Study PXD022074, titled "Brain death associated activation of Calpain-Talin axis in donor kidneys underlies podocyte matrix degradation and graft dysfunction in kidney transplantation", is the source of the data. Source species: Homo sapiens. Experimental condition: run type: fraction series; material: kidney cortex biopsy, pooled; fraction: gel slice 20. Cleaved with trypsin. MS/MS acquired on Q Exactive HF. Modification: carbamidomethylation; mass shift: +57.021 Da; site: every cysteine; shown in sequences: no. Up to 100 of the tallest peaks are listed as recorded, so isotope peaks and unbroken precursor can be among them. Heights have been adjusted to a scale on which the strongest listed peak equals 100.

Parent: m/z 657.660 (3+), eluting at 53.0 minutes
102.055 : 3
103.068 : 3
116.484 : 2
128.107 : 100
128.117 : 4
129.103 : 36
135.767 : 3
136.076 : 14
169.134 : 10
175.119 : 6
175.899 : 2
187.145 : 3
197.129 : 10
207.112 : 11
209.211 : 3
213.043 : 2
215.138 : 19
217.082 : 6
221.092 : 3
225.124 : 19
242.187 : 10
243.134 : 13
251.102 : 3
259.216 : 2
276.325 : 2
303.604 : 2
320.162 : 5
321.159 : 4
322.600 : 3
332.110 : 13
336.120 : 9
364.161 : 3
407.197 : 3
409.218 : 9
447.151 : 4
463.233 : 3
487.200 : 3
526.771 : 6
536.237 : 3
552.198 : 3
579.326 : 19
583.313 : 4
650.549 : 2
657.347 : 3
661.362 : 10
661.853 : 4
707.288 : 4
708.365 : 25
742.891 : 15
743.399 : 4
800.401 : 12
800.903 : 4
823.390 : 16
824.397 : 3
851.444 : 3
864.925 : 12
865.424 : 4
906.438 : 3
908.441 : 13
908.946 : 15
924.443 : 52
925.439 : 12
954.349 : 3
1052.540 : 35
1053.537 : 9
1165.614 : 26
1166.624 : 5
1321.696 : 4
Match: [+42.0106]-LSEDYGVLKTDEGIAYR
Conf.: fairly confident, 85%
Not ruled out: other (doubtful, 15%)
Formula: C87H135N21O31
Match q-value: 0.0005
Protein match: Peroxiredoxin-2 (PRDX2, P32119)
Residues: 111-127
Neutral mass: 1969.958 Da
Residues whose order the peaks leave open: G13-I14, A15-Y16
Peak annotations:
y1 175.119
y3 409.218
y5 579.326
y6 708.365
y7 823.390
y8 924.443
y9 1052.540
y9²⁺ 526.771
y10 1165.614
y10²⁺ 583.313
y12 1321.696
y12²⁺ 661.362
y13²⁺ 742.891
y14²⁺ 800.401
y15²⁺ 864.925
y16²⁺ 908.441
b2 243.134
b4 487.200
b6 707.288
y2-NH3 321.159
y8-H2O 906.438
b2-H2O 225.124
a1 128.107
a2 215.138
int SE 217.082
int YG 221.092
int LK 242.187
int YGV 320.162
int SED 332.110
int DYG 336.120
imm. E 102.055
imm. Y 136.076
y13²⁺ M+1 743.399
y14²⁺ M+1 800.903
y7 M+1 824.397
y15²⁺ M+1 865.424
y16²⁺ M+1 908.946
y8 M+1 925.439
y9 M+1 1053.537
y10 M+1 1166.624